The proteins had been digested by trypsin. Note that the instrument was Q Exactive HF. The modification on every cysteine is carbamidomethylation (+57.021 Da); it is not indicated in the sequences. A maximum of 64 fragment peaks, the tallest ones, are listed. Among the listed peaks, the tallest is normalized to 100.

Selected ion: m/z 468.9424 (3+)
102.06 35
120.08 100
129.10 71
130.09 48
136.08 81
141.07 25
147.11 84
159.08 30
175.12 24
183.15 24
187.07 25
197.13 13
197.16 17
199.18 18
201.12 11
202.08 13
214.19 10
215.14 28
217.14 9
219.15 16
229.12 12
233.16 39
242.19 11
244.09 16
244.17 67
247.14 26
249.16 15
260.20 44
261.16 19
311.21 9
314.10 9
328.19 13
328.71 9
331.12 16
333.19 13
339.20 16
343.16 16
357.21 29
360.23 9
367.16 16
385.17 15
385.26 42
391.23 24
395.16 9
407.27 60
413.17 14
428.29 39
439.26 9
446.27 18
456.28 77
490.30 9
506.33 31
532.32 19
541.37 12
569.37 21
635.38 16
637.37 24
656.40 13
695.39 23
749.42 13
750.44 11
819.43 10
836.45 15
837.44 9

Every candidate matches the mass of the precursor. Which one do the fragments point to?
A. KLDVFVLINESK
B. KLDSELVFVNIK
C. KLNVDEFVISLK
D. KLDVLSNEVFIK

The answer is D. The number of matched b and y ions is 4 for A, 5 for B, 3 for C and 12 for D.

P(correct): 99%
Fragment ions: [(147.11, "y1"), (260.20, "y2"), (407.27, "y3"), (506.33, "y4"), (635.38, "y5"), (749.42, "y6"), (836.45, "y7"), (242.19, "b2"), (357.21, "b3"), (456.28, "b4"), (569.37, "b5"), (656.40, "b6"), (129.10, "y1-H2O"), (130.09, "y1-NH3"), (819.43, "y7-NH3"), (339.20, "b3-H2O"), (439.26, "b4-NH3"), (214.19, "a2"), (428.29, "a4"), (541.37, "a5"), (328.19, "LDV internal"), (331.12, "SNE internal"), (343.16, "NEV internal"), (360.23, "VFI internal"), (102.06, "Imm-E"), (120.08, "Imm-F")]